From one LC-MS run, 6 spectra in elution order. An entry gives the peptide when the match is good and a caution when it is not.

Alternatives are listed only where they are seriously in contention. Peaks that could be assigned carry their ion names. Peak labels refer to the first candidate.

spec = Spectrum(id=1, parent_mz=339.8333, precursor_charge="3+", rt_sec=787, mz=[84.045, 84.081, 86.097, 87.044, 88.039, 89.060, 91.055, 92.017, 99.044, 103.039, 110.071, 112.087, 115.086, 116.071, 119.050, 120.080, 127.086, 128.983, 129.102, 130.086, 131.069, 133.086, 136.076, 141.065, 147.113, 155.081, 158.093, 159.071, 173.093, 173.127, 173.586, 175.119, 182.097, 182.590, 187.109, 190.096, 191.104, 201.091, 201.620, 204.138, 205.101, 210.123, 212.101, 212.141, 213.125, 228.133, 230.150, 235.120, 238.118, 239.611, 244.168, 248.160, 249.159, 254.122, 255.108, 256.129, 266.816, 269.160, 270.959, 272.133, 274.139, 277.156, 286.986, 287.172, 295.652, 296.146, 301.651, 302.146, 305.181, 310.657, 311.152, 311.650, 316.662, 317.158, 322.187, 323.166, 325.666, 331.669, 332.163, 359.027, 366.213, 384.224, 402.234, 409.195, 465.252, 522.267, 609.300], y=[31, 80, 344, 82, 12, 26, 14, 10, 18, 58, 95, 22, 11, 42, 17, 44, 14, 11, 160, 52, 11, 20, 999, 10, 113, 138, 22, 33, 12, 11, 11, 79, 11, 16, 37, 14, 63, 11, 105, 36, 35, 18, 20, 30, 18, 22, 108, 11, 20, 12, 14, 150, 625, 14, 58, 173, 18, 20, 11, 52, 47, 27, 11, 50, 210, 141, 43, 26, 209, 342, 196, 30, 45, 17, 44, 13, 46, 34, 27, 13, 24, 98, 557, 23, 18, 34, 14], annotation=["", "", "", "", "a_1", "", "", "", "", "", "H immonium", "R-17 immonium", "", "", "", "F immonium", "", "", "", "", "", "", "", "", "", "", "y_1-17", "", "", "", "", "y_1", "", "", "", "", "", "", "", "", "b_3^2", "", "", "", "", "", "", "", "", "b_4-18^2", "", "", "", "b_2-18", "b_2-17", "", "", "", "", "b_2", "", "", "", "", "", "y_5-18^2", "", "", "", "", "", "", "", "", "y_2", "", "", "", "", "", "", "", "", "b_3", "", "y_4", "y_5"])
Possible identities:
- DRHSGE(me)FR (0.40)
- something else (0.60)

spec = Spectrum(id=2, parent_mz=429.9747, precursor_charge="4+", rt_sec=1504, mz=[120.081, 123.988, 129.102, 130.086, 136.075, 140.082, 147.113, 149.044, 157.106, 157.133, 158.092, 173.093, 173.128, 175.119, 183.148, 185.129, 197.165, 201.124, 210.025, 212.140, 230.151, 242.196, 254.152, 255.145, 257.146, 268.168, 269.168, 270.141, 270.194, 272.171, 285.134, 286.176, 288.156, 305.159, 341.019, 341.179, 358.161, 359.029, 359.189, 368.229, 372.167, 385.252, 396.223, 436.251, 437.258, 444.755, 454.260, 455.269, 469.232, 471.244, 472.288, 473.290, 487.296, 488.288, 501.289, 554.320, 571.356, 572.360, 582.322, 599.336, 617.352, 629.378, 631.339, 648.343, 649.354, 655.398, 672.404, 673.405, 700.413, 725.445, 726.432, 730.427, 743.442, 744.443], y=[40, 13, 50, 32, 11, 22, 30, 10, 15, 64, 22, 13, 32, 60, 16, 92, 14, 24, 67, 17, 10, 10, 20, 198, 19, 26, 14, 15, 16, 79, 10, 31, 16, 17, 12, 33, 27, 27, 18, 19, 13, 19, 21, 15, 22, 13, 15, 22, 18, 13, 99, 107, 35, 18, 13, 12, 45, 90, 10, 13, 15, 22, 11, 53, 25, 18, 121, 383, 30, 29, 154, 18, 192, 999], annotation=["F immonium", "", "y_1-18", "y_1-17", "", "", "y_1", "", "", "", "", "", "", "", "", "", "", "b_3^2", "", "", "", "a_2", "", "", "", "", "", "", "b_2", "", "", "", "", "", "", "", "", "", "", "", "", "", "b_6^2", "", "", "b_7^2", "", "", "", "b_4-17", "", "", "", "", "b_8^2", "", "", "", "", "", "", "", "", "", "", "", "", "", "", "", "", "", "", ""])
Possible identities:
- RLMSFRPIC(cam)SANHK (0.25)
- something else (0.75)

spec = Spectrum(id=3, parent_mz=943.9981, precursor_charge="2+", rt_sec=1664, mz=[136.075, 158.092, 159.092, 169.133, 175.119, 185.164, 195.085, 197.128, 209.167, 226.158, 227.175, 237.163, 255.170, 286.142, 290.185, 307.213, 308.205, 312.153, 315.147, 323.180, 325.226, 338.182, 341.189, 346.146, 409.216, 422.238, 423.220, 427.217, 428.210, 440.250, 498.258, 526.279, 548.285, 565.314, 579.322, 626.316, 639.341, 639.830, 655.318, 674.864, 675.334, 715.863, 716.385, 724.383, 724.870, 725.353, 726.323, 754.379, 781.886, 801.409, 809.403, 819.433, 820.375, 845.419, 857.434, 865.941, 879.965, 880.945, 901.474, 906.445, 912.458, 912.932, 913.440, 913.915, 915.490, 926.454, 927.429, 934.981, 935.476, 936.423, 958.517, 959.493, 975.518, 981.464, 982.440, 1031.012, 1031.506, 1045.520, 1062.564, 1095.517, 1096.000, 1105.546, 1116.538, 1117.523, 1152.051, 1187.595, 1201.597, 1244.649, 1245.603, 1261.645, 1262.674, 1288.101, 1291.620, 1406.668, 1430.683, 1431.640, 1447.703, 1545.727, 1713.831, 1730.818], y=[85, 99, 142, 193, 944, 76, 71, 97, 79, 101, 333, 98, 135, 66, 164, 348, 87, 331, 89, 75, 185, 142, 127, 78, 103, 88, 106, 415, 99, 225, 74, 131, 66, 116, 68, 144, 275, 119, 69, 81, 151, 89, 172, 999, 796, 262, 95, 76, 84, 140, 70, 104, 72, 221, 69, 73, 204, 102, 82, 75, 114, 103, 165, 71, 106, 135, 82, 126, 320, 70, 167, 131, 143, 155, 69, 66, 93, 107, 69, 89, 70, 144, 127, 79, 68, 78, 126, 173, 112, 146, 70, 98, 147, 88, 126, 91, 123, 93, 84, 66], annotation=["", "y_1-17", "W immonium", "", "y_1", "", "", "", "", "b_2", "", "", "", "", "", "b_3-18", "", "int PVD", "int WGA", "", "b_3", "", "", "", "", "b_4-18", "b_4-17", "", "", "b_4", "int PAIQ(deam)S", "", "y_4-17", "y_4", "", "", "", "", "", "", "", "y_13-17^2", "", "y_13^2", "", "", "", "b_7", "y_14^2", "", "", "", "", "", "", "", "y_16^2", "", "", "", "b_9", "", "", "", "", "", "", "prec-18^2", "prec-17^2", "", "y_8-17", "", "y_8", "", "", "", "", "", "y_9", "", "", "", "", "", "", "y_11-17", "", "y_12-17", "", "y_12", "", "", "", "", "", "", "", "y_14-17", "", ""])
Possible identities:
- KPVDWGAASPAIQ(deam)SFRR (0.95)

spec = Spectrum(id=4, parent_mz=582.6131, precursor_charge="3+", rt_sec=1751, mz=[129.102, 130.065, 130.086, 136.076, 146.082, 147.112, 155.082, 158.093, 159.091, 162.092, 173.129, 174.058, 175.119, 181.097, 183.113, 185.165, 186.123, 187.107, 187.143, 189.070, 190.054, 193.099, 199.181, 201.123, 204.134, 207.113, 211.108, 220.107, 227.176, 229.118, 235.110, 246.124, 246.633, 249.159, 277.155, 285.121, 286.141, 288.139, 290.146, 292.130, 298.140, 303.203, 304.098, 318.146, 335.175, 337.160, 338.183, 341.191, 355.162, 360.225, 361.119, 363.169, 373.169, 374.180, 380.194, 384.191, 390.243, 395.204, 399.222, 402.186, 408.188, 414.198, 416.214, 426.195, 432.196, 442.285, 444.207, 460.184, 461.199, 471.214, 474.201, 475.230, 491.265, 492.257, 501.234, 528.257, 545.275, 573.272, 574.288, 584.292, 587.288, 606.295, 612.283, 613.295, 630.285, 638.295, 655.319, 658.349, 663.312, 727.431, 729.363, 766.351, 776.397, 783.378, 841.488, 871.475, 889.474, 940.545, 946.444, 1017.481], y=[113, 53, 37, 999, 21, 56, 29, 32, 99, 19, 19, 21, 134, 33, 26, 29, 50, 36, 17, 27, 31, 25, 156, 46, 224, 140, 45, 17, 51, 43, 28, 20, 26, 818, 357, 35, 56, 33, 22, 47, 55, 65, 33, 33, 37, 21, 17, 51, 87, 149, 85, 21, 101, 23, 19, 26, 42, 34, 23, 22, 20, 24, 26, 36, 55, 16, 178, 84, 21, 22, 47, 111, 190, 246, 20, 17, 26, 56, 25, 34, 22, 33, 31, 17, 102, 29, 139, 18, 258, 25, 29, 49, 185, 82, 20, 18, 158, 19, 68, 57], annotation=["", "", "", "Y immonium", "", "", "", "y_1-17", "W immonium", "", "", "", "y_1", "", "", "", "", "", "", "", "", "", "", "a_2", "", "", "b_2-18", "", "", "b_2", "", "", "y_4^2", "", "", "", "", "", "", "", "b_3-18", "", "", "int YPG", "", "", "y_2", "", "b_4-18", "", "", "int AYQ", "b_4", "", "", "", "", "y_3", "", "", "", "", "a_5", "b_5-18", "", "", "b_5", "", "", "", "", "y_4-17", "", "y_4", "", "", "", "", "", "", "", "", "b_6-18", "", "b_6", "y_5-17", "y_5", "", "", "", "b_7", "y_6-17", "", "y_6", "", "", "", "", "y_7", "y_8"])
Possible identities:
- (ac)-VSSGAWVAYQYPGYR (0.90)

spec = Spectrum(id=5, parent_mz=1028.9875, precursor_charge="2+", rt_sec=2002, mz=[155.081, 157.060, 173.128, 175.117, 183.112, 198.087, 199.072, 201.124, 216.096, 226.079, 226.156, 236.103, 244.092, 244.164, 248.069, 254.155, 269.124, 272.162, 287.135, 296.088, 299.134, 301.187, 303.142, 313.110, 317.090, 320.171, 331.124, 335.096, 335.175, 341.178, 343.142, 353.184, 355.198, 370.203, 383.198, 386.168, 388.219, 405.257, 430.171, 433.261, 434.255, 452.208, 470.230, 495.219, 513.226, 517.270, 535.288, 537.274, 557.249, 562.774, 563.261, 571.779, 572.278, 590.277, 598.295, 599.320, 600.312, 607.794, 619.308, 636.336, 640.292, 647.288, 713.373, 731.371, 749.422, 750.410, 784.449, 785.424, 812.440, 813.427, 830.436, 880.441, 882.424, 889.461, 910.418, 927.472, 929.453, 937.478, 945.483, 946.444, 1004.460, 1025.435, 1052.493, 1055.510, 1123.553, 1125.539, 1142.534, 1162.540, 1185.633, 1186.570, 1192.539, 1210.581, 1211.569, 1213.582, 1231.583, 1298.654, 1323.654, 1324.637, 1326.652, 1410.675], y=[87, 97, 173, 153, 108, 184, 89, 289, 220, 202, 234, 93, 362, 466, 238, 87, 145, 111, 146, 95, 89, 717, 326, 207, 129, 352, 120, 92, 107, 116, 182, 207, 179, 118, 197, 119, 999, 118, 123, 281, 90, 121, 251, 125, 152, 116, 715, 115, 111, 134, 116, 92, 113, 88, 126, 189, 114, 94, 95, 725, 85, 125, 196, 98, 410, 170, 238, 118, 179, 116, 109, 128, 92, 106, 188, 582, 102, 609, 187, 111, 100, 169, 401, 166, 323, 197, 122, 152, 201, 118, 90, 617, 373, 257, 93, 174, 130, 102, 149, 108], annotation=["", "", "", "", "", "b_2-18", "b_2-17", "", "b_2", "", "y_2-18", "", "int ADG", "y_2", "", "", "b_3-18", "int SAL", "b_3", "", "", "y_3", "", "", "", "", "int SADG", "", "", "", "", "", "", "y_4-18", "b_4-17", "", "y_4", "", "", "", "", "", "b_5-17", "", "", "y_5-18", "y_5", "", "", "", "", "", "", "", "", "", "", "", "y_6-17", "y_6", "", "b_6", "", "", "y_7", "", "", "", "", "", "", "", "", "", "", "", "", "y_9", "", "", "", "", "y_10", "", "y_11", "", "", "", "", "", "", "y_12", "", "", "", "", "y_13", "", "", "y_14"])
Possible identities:
- QSALSC(cam)SLSADGMLTFSGPK (0.99)

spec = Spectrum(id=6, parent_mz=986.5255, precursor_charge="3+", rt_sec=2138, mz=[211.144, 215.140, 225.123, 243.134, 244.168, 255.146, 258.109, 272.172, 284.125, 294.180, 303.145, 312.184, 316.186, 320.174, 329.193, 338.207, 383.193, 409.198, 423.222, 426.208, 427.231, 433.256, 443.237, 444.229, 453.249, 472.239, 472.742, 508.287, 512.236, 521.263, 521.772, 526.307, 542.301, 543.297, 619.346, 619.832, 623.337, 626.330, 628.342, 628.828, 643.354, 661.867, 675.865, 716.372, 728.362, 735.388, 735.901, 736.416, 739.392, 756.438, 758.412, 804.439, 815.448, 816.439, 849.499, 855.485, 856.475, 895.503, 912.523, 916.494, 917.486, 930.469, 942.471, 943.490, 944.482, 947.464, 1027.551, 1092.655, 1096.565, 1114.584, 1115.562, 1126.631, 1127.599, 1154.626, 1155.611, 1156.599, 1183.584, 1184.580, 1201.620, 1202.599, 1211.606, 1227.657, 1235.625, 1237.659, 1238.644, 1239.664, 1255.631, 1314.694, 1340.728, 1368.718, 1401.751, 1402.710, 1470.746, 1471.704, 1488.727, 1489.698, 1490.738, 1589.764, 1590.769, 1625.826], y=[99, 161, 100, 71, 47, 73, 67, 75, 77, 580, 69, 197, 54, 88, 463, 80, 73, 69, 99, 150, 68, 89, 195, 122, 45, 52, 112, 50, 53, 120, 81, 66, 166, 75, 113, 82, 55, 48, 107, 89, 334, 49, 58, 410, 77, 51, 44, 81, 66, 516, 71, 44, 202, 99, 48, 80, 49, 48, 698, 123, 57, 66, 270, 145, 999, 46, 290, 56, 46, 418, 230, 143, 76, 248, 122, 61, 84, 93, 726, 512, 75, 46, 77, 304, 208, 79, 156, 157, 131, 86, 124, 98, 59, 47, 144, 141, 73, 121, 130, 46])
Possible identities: unknown

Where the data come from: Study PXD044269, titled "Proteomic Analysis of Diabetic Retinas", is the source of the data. The sample material stems from Mus musculus. The sample: strain: C57BL/6J; material: retina; extract: global proteome (no glycan enrichment). The sample was digested using trypsin. Measured on LTQ Orbitrap Velos (HCD).